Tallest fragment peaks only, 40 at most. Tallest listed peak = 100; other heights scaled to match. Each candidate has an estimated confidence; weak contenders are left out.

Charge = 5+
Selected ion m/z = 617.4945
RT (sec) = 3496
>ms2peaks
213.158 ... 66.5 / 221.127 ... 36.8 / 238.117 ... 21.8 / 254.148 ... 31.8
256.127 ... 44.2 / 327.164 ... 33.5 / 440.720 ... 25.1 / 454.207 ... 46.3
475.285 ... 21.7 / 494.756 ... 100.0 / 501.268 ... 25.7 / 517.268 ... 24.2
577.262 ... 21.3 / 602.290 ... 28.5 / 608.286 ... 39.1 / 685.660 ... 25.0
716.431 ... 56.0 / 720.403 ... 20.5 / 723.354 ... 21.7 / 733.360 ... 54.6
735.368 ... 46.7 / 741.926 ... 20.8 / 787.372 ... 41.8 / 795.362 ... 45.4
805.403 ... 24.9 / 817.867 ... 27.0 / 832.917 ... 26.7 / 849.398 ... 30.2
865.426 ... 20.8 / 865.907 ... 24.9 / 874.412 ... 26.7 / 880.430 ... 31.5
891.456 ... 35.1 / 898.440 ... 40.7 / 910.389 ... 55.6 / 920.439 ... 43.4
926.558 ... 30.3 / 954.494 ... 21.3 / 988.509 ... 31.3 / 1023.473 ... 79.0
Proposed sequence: THTNPLSFMPSAAGVGSAAAFGHSAEHM(ox)KR (uncertain)
Peak assignments:
- 733.360: b7-H2O
- 454.207: b4
- 256.127: int(PSA)
- 787.372: y6
- 898.440: b8
- 608.286: y10++
- 327.164: int(PSAA)
- 880.430: b8-H2O
- 874.412: y7
- 440.720: b8-H2O++
- 685.660: y21+++
- 238.117: int(PSA-H2O)

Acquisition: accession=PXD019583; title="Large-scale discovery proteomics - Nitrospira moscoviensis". The sample was sourced from Nitrospira moscoviensis. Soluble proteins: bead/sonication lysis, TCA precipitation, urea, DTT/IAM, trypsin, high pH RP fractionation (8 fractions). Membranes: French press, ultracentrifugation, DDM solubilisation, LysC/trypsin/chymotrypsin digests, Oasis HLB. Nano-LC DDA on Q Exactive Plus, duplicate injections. The sample: run type: fraction series; strain: M-1; genome: NZ_CP011801.1; material: cells; medium: NOB mineral salts medium with nitrite; setting: membrane bioreactor, steady state; extract: soluble protein fraction, high pH reversed-phase fractionated; fraction: high pH fraction 8. The protein sample was treated with trypsin for digestion.